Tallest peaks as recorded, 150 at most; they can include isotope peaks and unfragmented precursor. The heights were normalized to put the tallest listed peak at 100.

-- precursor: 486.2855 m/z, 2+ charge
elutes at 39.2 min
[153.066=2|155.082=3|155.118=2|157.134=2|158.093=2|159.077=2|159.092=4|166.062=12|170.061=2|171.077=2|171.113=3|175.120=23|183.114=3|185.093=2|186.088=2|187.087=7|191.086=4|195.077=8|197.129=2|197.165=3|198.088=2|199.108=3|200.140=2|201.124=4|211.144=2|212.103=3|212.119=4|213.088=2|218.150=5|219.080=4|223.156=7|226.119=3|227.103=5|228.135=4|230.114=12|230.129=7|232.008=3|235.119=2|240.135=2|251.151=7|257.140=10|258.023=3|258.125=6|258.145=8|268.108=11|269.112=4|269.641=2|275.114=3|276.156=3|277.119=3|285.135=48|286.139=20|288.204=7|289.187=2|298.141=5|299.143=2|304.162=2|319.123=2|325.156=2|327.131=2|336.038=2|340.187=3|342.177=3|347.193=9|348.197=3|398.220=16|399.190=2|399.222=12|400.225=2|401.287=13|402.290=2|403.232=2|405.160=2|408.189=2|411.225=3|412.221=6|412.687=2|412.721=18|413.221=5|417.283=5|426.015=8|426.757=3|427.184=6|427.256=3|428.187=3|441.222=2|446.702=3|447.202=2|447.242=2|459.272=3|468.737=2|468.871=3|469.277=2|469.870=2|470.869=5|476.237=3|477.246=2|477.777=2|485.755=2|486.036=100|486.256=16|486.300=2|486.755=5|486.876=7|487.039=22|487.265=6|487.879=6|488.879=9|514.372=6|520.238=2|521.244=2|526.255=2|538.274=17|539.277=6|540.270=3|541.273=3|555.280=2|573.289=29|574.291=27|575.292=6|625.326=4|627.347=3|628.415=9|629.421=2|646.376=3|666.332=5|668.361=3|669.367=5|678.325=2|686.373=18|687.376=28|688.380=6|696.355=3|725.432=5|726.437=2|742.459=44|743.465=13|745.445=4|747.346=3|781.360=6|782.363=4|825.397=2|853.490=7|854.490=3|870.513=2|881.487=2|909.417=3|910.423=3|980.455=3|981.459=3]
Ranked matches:
- TQNNILIR: 99%
Chemical formula: C41H74N14O13
Theoretical neutral mass: 970.5560 Da
Precursor error: +0.5 ppm
Matched intensity: 17%
Cleavages seen: 7 of 7
Species: Chlamydomonas reinhardtii
Measured neutral mass: 970.556 Da
Assigned peaks: 742.459 is y6, 175.120 is y1, 743.465 is y6 M+1, 401.287 is y3, 230.114 is b2, 628.415 is y5, 288.204 is y2, 853.490 is y7-NH3, 514.372 is y4, 725.432 is y6-NH3, 854.490 is y7-NH3 M+1, 212.103 is b2-H2O, 342.177 is internal NNI, 213.088 is b2-NH3, 726.437 is y6-NH3 M+1, 158.093 is y1-NH3, 402.290 is y3 M+1, 327.131 is b3-NH3, 629.421 is y5 M+1, 477.777 is precursor-NH3++, 870.513 is y7
Likely also present: AWM[Oxidation]AAQDQPHER (3+), giving 258.125 is b2, 304.162 is y2, 405.160 is b3, 441.222 is y3, 538.274 is y4, 666.332 is y5, 781.360 is y6, 909.417 is y7, 980.455 is y8

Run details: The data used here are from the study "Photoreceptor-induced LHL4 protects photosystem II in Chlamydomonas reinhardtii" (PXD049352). Organism(s): Chlamydomonas reinhardtii. Digestion of the proteins employed trypsin. Mass spectrometer used: Orbitrap Exploris 480.